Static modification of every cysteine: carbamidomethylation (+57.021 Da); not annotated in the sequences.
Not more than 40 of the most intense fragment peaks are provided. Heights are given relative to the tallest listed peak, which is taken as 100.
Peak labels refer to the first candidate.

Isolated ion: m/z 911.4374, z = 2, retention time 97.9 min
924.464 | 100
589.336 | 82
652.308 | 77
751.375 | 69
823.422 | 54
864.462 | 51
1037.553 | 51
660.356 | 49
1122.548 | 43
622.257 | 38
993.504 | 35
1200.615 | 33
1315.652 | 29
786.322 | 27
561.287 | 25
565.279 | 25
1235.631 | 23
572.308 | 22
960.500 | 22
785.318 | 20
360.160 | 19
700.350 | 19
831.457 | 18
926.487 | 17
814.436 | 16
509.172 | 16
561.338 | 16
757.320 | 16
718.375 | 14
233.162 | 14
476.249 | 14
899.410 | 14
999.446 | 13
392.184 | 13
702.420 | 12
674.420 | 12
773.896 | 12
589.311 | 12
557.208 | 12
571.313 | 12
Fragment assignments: 561.287: y(5); 660.356: y(6); 823.422: y(7); 924.464: y(8); 1037.553: y(9); 1200.615: y(10); 1315.652: y(11); 360.160: b(3); 622.257: b(5); 785.318: b(6); 999.446: b(8); 757.320: a(6); 392.184: DYL internal; 509.172: DMFD internal; 557.208: MFDY internal
Suggested sequence: LDMFDYLTYVEDGLK, 99%
Molecular formula: C84H124N16O27S
Mass error: +3.3 ppm
Explained intensity: 42%
Backbone bonds with an ion: 8 of 14
Order taken from the database: L1-M3, E11-K15

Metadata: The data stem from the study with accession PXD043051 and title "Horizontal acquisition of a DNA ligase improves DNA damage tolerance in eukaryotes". This sample is of Adineta vaga origin. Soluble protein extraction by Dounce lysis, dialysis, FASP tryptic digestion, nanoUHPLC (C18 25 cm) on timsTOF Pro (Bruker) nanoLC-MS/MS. Sample details: material: whole animal soluble protein extract. Digestion enzyme: trypsin. Measurements were performed with timsTOF Pro as the instrument.